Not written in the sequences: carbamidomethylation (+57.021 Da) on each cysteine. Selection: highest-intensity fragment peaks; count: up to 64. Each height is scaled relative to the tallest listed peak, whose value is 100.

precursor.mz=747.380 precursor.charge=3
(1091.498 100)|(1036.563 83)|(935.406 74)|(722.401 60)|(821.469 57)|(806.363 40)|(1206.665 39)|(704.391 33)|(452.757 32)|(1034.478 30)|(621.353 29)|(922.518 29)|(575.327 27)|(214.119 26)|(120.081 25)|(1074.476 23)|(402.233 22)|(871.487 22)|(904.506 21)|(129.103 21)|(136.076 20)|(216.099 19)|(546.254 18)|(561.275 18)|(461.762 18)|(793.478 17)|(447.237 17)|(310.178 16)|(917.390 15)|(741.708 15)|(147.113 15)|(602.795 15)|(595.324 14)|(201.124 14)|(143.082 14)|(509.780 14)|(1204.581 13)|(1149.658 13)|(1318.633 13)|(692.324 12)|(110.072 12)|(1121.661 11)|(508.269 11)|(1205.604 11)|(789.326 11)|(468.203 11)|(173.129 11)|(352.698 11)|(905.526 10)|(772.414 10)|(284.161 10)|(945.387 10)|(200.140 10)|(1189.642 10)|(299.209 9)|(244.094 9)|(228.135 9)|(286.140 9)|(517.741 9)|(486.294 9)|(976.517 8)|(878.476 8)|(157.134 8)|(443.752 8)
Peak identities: 147.113 [y1 +K]; 310.178 [y2 +Y]; 447.237 [y3 +H]; 561.275 [y4 +N]; 692.324 [y5 +M]; 806.363 [y6 +N]; 935.406 [y7 +E]; 468.203 [y7++]; 1034.478 [y8 +V]; 517.741 [y8++]; 1091.498 [y9 +G]; 546.254 [y9++]; 1204.581 [y10 +L]; 602.795 [y10++]; 1318.633 [y11 +N]; 508.269 [b4]; 621.353 [b5 +L]; 722.401 [b6 +T]; 821.469 [b7 +V]; 922.518 [b8 +T]; 461.762 [b8++]; 1036.563 [b9 +N]; 575.327 [b10++ +L]; 1206.665 [b11 +G]; 129.103 [y1-H2O]; 917.390 [y7-H2O]; 1074.476 [y9-NH3]; 704.391 [b6-H2O]; 352.698 [b6-H2O++]; 402.233 [b7-H2O++]; 904.506 [b8-H2O]; 452.757 [b8-H2O++]; 509.780 [b9-H2O++]; 1189.642 [b11-NH3]; 595.324 [b11-NH3++]; 793.478 [a7]; 741.708 [precursor-NH3+++]; 173.129 [int. TV-CO]; 200.140 [int. NL-CO]; 201.124 [int. TV]; 216.099 [int. TN]; 228.135 [int. NL]; 244.094 [int. EN]; 286.140 [int. GVE]; 110.072 [immonium H]; 120.081 [immonium F]; 136.076 [immonium Y]
Suggested sequence: RFGFLTVTNLGVENMNHYK (highly likely)
Modifications: none
Monoisotopic mass: 2239.1208 Da
From protein: Tyrosine-protein phosphatase non-receptor type 9 (PTPN9, P43378)
Protein positions: 425-443
Order not fixed by the main ion series: R1-F4

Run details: The sample under study is from Homo sapiens. Fragmentation used: HCD.